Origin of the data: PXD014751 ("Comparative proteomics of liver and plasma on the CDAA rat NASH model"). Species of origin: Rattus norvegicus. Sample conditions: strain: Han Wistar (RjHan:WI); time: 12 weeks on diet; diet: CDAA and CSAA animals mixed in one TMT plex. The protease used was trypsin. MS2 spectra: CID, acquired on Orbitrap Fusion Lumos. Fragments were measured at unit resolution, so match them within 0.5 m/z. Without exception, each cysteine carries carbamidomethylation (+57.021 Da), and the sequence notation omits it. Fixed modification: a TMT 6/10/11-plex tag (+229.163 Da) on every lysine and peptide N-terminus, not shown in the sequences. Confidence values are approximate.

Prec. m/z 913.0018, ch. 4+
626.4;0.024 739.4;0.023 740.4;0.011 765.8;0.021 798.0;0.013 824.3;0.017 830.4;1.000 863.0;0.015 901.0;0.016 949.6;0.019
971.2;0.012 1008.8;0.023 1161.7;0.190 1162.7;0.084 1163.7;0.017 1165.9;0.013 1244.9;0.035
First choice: APLDIPIPDPPPKDDEMETEQEKK (90%)
Modified residues: only the fixed ones
Formula: C151[13C]16H270N32[15N]4O51S
Monoisotopic mass: 3647.9780 Da
Error: +0.0 ppm
Intensity explained: 93%
Measured neutral mass: 3647.978 Da
Fragment annotation: b4 626.4, b5 739.4, b5 M+1 740.4, y13^3 765.8, y15^3 830.4, b7 949.6, y20^3 1008.8, b9 1161.7, b9 M+1 1162.7, y15^2 1244.9